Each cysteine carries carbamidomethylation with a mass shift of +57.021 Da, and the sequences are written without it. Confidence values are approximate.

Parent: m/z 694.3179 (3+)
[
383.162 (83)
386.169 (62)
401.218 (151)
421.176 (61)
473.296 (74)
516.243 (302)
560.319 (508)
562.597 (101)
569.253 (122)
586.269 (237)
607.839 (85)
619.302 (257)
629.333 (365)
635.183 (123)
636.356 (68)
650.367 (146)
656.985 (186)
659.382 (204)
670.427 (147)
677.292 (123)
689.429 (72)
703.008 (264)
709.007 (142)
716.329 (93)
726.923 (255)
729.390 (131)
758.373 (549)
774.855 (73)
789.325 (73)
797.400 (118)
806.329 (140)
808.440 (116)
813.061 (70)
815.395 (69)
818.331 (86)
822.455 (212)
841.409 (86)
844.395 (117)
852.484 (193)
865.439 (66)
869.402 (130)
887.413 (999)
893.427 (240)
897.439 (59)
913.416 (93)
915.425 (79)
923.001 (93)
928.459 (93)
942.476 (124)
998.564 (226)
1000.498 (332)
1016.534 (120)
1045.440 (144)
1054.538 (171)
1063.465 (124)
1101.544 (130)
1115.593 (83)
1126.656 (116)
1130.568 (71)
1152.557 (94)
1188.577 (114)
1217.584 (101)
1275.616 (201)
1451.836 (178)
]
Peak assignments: 401.22 = y3 | 516.24 = y4 | 629.33 = y5 | 758.37 = y6 | 887.41 = y7 | 1000.50 = y8 | 1101.54 = y9 | 1188.58 = y10 | 1275.62 = y11 | 386.17 = b4 | 677.29 = b6 | 806.33 = b7 | 869.40 = y7-H2O | 421.18 = EQY internal
Peptide: NAAEQYESSTIEEIDEPR
P(correct): 0.99
Molecular formula: C86H133N23O37; Mass error: +4.1 ppm; Termini: one end was not made by the enzyme

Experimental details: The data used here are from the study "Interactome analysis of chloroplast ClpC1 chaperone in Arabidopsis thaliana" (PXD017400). The material is from Arabidopsis thaliana. The sample: material: rosette leaf, StrepTactin affinity eluate. The protein sample was treated with trypsin for digestion. The spectra were recorded on Q Exactive.